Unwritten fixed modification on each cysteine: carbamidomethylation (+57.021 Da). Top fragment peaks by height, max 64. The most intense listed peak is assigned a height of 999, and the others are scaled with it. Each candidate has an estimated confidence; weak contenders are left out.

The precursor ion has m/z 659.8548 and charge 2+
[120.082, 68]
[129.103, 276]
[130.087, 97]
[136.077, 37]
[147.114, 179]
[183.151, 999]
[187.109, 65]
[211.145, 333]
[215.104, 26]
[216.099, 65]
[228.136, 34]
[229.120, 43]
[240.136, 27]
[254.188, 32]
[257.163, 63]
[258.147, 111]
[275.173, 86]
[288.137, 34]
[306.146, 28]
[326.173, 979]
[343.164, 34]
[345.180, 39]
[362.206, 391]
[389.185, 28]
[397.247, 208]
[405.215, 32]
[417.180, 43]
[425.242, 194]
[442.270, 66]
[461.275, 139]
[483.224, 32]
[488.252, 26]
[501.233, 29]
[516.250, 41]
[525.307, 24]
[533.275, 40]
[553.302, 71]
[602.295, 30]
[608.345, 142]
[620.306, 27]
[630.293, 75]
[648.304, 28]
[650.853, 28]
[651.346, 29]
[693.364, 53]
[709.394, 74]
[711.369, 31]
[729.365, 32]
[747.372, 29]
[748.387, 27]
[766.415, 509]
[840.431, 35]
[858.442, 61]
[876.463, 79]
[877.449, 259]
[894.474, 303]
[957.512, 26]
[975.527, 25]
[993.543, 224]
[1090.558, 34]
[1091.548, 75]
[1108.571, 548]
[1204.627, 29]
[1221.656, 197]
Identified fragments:
ion	m/z
y_1+ +K	147.114
y_2+ +Q	275.173
y_3+ +S	362.206
y_4+ +V	461.275
y_5+ +F	608.345
y_6+ +T	709.394
y_7+ +G	766.415
y_8+ +Q	894.474
y_9+ +V	993.543
y_10+ +D	1108.571
y_11+ +L	1221.656
b_2+ +PL	211.145
b_3+ +D	326.173
b_4+ +V	425.242
b_5+ +Q	553.302
b_7+ +GT	711.369
b_8+ +F	858.442
b_9+ +V	957.512
y_1-H2O+	129.103
y_1-NH3+	130.087
y_2-H2O+	257.163
y_2-NH3+	258.147
y_3-NH3+	345.180
y_8-H2O+	876.463
y_8-NH3+	877.449
y_9-H2O+	975.527
y_10-H2O+	1090.558
y_10-NH3+	1091.548
y_11-NH3+	1204.627
b_7-H2O+	693.364
b_8-H2O+	840.431
a_2+	183.151
a_4+	397.247
a_5+	525.307
prec-H2O++	650.853
prec-NH3++	651.346
internal VS	187.109
internal DV	215.104
internal SQ	216.099
internal VQ	228.136
internal LD	229.120
internal GTF-H2O	288.137
internal GTF	306.146
internal DVQ	343.164
internal GTFV	405.215
imm(F)	120.082
Assignment: PLDVQGTFVSQK
Probability correct: 99%
Lower-ranked matches: n/a
Elemental formula: C59H95N15O19; Cleavages seen: 11 of 11; From protein: Nucleoporin Nup43 (LOC113496447, A0A7E5VT44); Precursor neutral mass: 1317.695 Da

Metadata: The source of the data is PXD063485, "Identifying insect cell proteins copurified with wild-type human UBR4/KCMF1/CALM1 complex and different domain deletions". The sample was taken from Trichoplusia ni. The sample: strain: High Five cells; material: purified recombinant human UBR4/KCMF1/CALM1 complex with copurified insect proteins; extract: HisTrap affinity and size-exclusion purification. The protein sample was treated with trypsin for digestion. Instrument: Orbitrap Exploris 480 (fragmentation by HCD).